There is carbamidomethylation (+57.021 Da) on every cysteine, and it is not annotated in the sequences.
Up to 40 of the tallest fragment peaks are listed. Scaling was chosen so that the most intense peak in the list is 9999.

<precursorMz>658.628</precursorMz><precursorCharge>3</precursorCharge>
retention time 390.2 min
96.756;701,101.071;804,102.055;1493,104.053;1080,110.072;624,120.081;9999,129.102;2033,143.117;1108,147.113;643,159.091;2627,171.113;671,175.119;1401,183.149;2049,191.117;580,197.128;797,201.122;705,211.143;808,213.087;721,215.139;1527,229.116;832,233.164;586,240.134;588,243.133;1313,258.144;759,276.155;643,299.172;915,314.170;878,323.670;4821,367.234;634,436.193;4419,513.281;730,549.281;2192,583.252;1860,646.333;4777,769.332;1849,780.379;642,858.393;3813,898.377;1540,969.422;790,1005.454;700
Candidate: LRQDETDFAEWFCEK
Certainty: confident, 99%
Alternative assignments: n/a
Modifications: only the fixed ones
Elemental formula: C87H124N22O29S
Theoretical neutral mass: 1972.8625 Da
Intensity explained: 54%
Bonds covered: 9 of 14
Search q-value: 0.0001
Protein match: EGF-like domain-containing protein (TRIADDRAFT_61862, B3SC70)
Precursor neutral mass: 1972.862 Da
Order taken from the database: L1-D4, E5-D7
Labelled peaks:
101.071 imm. Q
102.055 imm. E
120.081 imm. F
129.102 y1-H2O+
147.113 y1+
159.091 imm. W
191.117 b3-NH3++
258.144 y2-H2O+
276.155 y2+
436.193 y3+
513.281 b4+
583.252 y4+
769.332 y5+
858.393 b7+
898.377 y6+
969.422 y7+
1005.454 b8+

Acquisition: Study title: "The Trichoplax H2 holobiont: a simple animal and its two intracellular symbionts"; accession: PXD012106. Sample from Trichoplax sp. H2. Sample conditions: material: whole animals. Protein cleavage by trypsin. Precursors were fragmented using HCD; instrument: Q Exactive.